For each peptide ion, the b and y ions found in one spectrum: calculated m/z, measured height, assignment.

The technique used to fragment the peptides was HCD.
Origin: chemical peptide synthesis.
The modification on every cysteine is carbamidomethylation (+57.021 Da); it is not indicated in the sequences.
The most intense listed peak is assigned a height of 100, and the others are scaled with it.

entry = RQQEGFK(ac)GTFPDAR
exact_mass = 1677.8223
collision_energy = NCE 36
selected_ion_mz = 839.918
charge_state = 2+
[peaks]
[175.119,14] y1
[246.156,100] y2
[458.236,7] y4
[542.268,8] b4
[746.358,6] b6
[763.373,8] y7
[916.464,6] b7
[973.485,2] b8
[1074.533,5] b9
[1137.569,7] y10
[1221.601,2] b10
[1266.611,2] y11
[1394.670,2] y12
[1433.681,37] b12
[1522.729,2] y13
END

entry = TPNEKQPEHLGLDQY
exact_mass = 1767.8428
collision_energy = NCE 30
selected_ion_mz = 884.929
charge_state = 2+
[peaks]
[182.081,3] y1
[199.108,34] b2
[310.140,28] y2
[313.151,17] b3
[425.167,22] y3
[442.193,55] b4
[531.254,15] b9++
[538.251,3] y4
[570.288,46] b5
[587.796,22] b10++
[595.272,14] y5
[616.307,31] b11++
[664.336,15] y11++
[672.849,34] b12++
[698.347,80] b6
[708.356,34] y6
[728.857,6] y12++
[730.362,89] b13++
[785.878,40] y13++
[794.392,57] b14++
[795.400,6] b7
[834.405,48] y14++
[845.415,43] y7
[924.442,12] b8
[974.458,5] y8
[1061.501,22] b9
[1071.510,100] y9
[1174.585,28] b10
[1199.569,9] y10
[1231.607,5] b11
[1327.664,26] y11
[1344.691,8] b12
[1456.707,9] y12
[1459.718,12] b13
[1570.750,14] y13
END

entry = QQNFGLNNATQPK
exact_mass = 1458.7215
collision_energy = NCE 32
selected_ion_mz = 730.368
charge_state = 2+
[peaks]
[147.113,10] y1
[244.166,100] y2
[257.124,20] b2
[371.167,9] b3
[372.224,13] y3
[473.272,16] y4
[518.236,4] b4
[544.309,13] y5
[545.288,2] y10++
[658.352,19] y6
[772.395,48] y7
[885.479,20] y8
[942.500,90] y9
[1089.569,23] y10
[1203.612,42] y11
[1331.670,1] y12
END

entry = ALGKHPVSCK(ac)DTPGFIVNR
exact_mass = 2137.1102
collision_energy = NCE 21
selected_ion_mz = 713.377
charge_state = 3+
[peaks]
[185.128,3] b2
[289.162,3] y2
[370.245,2] b4
[388.230,4] y3
[401.732,43] y7++
[452.256,11] y8++
[501.314,9] y4
[507.304,3] b5
[560.800,20] b10++
[618.314,38] b11++
[648.383,2] y5
[668.838,100] b12++
[674.838,4] y11++
[703.425,8] b7
[705.404,10] y6
[717.364,8] b13++
[718.354,14] y12++
[745.875,3] b14++
[802.457,79] y7
[816.414,17] y14++
[819.409,11] b15++
[875.951,7] b16++
[884.944,3] y15++
[903.505,22] y8
[925.485,8] b17++
[977.502,16] y17++
[1018.532,16] y9
[1336.668,11] b12
END

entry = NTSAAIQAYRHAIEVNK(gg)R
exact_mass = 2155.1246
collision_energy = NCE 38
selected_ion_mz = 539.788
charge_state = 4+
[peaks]
[175.119,15] y1
[216.098,16] b2
[417.257,5] y2
[531.300,23] y3
[533.622,4] y12+++
[540.799,3] y8++
[571.317,7] y13+++
[594.996,4] y14+++
[618.675,2] y15+++
[618.850,5] y9++
[630.368,30] y4
[700.381,22] y10++
[735.900,69] y11++
[759.411,44] y5
[799.929,100] y12++
[813.423,3] b15++
[856.471,34] y13++
[872.495,17] y6
[891.990,32] y14++
[927.508,6] y15++
[943.532,9] y7
[1080.591,10] y8
END

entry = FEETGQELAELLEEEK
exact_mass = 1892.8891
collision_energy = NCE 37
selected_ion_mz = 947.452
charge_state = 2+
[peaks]
[147.113,15] y1
[276.155,24] y2
[277.118,100] b2
[405.198,21] y3
[406.161,19] b3
[507.209,4] b4
[534.241,41] y4
[564.230,2] b5
[647.325,40] y5
[692.289,2] b6
[760.409,29] y6
[821.331,2] b7
[889.451,20] y7
[960.488,29] y8
[1073.573,16] y9
[1202.615,12] y10
[1330.674,2] y11
[1387.695,5] y12
[1488.743,2] y13
[1489.706,3] b13
[1617.785,1] y14
END

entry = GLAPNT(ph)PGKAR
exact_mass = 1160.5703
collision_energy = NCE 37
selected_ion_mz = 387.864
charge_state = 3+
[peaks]
[171.113,40] b2
[175.119,37] y1
[242.150,2] b3
[246.156,12] y2
[264.666,17] y5++
[339.203,2] b4
[374.251,9] y3
[431.272,23] y4
[460.721,6] y8++
[528.325,100] y5
END

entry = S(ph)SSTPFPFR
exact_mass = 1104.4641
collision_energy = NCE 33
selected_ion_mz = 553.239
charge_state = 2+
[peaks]
[175.119,6] y1
[255.038,5] b2
[322.187,2] y2
[332.184,13] y5++
[342.070,1] b3
[382.708,4] y6++
[419.240,26] y3
[566.309,10] y4
[663.361,100] y5
[764.409,19] y6
[851.441,5] y7
END

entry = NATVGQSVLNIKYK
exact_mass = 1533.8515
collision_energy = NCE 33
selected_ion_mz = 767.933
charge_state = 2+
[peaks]
[147.113,13] y1
[186.087,76] b2
[287.135,46] b3
[310.176,38] y2
[386.203,8] b4
[438.271,39] y3
[439.279,6] y7++
[443.225,4] b5
[482.795,1] y8++
[546.824,3] y9++
[551.355,15] y4
[571.283,3] b6
[575.335,18] y10++
[624.869,13] y11++
[658.315,1] b7
[665.398,25] y5
[675.393,18] y12++
[710.912,6] y13++
[757.384,1] b8
[778.482,31] y6
[877.551,15] y7
[964.583,38] y8
[1092.641,13] y9
[1097.595,3] b11
[1149.663,100] y10
[1248.731,32] y11
[1349.779,14] y12
END

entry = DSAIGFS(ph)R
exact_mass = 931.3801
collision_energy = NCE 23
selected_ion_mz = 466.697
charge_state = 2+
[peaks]
[175.119,3] y1
[203.066,17] b2
[274.103,46] b3
[330.149,10] y5++
[342.117,3] y2
[365.668,9] y6++
[387.187,17] b4
[444.209,3] b5
[489.186,4] y3
[546.207,100] y4
[659.291,44] y5
[730.328,24] y6
END

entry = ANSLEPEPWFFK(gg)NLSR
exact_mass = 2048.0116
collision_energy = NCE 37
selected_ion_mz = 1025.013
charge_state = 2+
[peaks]
[175.119,11] y1
[186.087,38] b2
[262.151,9] y2
[273.119,50] b3
[375.235,5] y3
[386.203,5] b4
[489.278,16] y4
[515.246,3] b5
[606.320,2] y8++
[654.846,14] y9++
[731.416,17] y5
[878.484,31] y6
[1025.553,47] y7
[1211.632,17] y8
[1308.685,99] y9
[1437.727,8] y10
[1534.780,100] y11
[1663.823,12] y12
END